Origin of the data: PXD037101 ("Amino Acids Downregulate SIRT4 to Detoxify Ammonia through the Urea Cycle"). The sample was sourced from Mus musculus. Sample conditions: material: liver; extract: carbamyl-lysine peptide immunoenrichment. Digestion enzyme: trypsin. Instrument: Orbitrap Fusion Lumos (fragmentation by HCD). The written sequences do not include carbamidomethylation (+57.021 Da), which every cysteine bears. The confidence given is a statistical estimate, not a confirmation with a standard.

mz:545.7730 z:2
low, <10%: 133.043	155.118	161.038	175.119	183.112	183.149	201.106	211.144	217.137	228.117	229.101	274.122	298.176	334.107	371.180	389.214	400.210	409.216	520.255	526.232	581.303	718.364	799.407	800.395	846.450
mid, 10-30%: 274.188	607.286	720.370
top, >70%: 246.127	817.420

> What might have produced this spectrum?
CLPLSMDVR (99%)

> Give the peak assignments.
133.043 (a1), 175.119 (y1), 183.149 (int(LP-CO)), 211.144 (int(LP)), 246.127 (a2), 274.122 (b2), 274.188 (y2), 298.176 (int(PLS)), 334.107 (int(SMD)), 389.214 (y3), 400.210 (y7-H2O++), 409.216 (y7++), 520.255 (y4), 607.286 (y5), 720.370 (y6), 799.407 (y7-H2O), 800.395 (y7-NH3), 817.420 (y7)

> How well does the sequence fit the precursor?
That is an error of +0.3 ppm, since the calculated m/z is 545.7728.

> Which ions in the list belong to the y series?
y1, y2, y3, y4, y5, y6 and y7.

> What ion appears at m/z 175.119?
m/z 175.119 is labelled y1, which refers to the last residue (R), charge 1+.

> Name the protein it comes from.
Peroxisomal 2,4-dienoyl-CoA reductase [(3E)-enoyl-CoA-producing] (Decr2, Q9WV68), residues 80 to 88.